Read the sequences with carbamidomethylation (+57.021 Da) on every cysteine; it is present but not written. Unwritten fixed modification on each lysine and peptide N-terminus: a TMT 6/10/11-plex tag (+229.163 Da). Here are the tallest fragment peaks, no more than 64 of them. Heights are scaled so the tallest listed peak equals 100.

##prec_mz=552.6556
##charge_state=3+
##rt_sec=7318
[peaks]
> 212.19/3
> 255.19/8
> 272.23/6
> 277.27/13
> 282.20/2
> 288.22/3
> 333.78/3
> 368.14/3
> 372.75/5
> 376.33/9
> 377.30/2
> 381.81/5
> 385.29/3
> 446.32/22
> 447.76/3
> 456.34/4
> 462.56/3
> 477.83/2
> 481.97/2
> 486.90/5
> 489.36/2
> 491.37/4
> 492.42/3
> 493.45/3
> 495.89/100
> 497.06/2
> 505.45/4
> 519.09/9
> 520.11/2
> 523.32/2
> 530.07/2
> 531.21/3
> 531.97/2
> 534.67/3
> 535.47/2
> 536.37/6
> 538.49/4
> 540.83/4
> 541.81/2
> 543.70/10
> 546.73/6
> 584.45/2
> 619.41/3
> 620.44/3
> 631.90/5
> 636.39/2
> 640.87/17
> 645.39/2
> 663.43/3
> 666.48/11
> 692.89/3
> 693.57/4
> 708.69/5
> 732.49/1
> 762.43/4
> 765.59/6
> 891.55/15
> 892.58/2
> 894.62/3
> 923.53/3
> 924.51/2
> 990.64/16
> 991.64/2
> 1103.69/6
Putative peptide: TSGSTVEVIPALPR
Match probability: 99%
Precursor mass error: -0.4 ppm
Matched intensity: 62%
Bonds covered: 7 of 13
Taxon: Homo sapiens
Measured neutral mass: 1654.945 Da
Marked peaks: y2 = 272.23; y3 = 385.29; y4 = 456.34; y5(2+) = 277.27; y6 = 666.48; y6(2+) = 333.78; y7 = 765.59; y8 = 894.62; y8(2+) = 447.76; b6 = 762.43; b7 = 891.55; b7(2+) = 446.32; b8 = 990.64; b8(2+) = 495.89; b9 = 1103.69; b11(2+) = 636.39; y2-17 = 255.19; y5-17 = 536.37; b9-18(2+) = 543.70; b7+i = 892.58; b8+i = 991.64

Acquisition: The origin of the sample is Homo sapiens. The sample: run type: fraction series; strain: Jurkat; material: cells; health: T-cell acute lymphoblastic leukemia cell line; time: 4 hours; tmt channels: vehicle (DMSO) x3, ALV1 1 µM, ALV2 1 µM; fraction: 13. Protein cleavage by trypsin. Mass spectrometer: Orbitrap Fusion Lumos. Fragmentation method: CID. Fragment tolerance: 0.5 m/z.